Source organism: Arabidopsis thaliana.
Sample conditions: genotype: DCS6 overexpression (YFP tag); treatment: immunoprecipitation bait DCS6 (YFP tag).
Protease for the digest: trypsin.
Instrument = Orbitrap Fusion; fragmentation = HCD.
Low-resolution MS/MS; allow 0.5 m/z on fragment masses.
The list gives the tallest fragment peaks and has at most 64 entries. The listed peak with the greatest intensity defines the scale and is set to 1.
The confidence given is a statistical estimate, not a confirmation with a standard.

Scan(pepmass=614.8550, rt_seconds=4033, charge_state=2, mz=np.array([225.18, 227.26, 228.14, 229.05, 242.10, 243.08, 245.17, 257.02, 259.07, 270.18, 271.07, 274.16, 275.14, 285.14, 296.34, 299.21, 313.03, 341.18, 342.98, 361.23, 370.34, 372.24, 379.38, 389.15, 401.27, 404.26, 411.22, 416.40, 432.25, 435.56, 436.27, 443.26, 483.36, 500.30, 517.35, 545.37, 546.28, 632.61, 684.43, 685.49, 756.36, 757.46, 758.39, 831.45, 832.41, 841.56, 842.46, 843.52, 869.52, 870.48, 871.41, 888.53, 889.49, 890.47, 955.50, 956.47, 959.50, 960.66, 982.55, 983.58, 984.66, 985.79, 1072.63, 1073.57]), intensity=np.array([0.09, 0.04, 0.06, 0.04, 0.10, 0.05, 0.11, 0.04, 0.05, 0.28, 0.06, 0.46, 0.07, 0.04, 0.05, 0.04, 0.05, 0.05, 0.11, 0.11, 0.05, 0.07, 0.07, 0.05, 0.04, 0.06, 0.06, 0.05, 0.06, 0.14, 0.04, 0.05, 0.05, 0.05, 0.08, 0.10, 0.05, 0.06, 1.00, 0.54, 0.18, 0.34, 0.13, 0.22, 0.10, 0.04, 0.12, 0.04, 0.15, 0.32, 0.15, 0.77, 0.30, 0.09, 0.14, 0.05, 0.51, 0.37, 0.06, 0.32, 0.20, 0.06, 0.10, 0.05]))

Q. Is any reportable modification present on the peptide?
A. Nope.

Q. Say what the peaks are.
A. y2 +VR 274.16, y3 +D 389.15, y6 +PVV 684.43, y6++ 342.98, y7 +F 831.45, y7++ 416.40, y8 +G 888.53, y9 +A 959.50, y10 +L 1072.63, b3 +GVL 270.18, b4 +A 341.18, b6 +GF 545.37, b10 955.50, y3-NH3 372.24, a3 242.10, a5 370.34, y6 iso1 685.49, y7 iso1 832.41, y8 iso1 889.49, b10 iso1 956.47, y9 iso1 960.66, y10 iso1 1073.57

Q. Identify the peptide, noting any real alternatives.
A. GVLAGFPVVDVR
How sure: very high
Other contenders: n/a

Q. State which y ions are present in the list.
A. y2, y3, y6, y7, y8, y9 and y10.

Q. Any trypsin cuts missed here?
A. Zero.

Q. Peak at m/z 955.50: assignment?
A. m/z 955.50, ion b10, the first 10 residues (GVLAGFPVVD), charge 1+.

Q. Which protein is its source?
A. Elongation factor G, chloroplastic (CPEFG, Q9SI75), residues 639 to 650 (not unique: other genes encoding it, 3).